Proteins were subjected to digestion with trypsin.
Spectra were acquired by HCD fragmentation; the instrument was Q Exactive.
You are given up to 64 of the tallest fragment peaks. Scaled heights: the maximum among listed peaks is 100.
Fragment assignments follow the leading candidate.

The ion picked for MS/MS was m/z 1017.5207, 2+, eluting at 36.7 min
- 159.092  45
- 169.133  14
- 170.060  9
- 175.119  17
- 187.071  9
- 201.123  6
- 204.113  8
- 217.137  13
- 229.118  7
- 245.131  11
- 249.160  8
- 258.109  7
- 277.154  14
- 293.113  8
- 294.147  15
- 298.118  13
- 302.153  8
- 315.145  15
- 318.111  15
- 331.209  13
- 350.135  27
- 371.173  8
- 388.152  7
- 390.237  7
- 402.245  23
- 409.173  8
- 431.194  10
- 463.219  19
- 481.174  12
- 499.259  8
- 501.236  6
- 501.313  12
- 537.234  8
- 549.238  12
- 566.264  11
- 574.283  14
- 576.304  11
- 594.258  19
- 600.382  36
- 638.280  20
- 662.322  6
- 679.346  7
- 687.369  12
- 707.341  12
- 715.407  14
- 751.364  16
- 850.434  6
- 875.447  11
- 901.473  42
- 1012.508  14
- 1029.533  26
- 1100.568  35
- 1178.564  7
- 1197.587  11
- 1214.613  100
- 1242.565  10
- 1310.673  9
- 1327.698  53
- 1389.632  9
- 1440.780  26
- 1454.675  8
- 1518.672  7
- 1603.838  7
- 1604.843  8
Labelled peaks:
* 175.119 = y(1)
* 331.209 = y(3)
* 402.245 = y(4)
* 501.313 = y(5)
* 600.382 = y(6)
* 715.407 = y(7)
* 901.473 = y(9)
* 1029.533 = y(10)
* 1100.568 = y(11)
* 1214.613 = y(12)
* 1327.698 = y(13)
* 1440.780 = y(14)
* 1603.838 = y(15)
* 245.131 = b(2)
* 302.153 = b(3)
* 431.194 = b(4)
* 594.258 = b(5)
* 707.341 = b(6)
* 1012.508 = y(10)-NH3
* 1197.587 = y(12)-NH3
* 1310.673 = y(13)-NH3
* 217.137 = a(2)
* 566.264 = a(5)
* 679.346 = a(6)
* 187.071 = internal-GE
* 249.160 = internal-YL-CO
* 277.154 = internal-YL
* 293.113 = internal-EY
* 318.111 = internal-MGE
* 350.135 = internal-GEY
* 390.237 = internal-YLI
* 463.219 = internal-GEYL
* 481.174 = internal-MGEY
* 1604.843 = y(15) M+1
Top hit: LMGEYLINAQGEDVVAGVR (99%)
Modifications: none; Calculated monoisotopic mass: 2033.0252 Da; Precursor mass error: +0.8 ppm; Intensity explained: 66%; Bonds covered: 15 of 18; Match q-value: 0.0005; Residues the ladder does not order: L1-M2, G11-E12, G17-V18